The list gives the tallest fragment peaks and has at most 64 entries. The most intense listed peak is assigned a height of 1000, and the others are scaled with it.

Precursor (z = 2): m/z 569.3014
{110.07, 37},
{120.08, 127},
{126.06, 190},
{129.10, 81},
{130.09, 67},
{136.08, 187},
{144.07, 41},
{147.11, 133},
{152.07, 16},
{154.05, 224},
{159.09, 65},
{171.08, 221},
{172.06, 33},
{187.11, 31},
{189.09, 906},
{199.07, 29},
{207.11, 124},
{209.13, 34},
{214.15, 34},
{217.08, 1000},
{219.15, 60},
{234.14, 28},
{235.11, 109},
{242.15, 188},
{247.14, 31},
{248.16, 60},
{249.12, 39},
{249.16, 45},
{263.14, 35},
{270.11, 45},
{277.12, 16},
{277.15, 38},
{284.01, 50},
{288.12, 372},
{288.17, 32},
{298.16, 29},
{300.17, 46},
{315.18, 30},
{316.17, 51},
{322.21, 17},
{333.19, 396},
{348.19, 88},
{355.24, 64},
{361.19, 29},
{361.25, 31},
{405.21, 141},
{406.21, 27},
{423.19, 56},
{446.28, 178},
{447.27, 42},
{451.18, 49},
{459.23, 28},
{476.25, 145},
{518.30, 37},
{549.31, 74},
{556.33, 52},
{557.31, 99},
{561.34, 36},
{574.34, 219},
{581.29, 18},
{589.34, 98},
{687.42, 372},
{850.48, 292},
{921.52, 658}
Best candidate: SEAYIQIWK (confidence 0.99)
Formula: C54H80N12O15
Theoretical neutral mass: 1136.5866 Da
Mass error: +1.4 ppm
Intensity explained: 79%
Organism: Homo sapiens
Precursor neutral mass: 1136.588 Da
Order not fixed by the main ion series: S1-E2
Ion assignments: y1 147.11, y2 333.19, y3 446.28, y4 574.34, y5 687.42, y6 850.48, y7 921.52, b2 217.08, b3 288.12, b4 451.18, y1-H2O 129.10, y1-NH3 130.09, y2-H2O 315.18, y2-NH3 316.17, y4-H2O 556.33, y4-NH3 557.31, b2-H2O 199.07, b3-H2O 270.11, a2 189.09, a4 423.19, int(AY-CO) 207.11, int(IQ-CO) 214.15, int(AY) 235.11, int(IQ) 242.15, int(YI-CO) 249.16, int(YI) 277.15, int(IW) 300.17, int(AYI) 348.19, int(IQI) 355.24, int(YIQ) 405.21, int(AYIQ) 476.25, int(YIQI) 518.30, Y immonium 136.08, W immonium 159.09

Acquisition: Origin (species): Homo sapiens. Peptide fragmentation: HCD.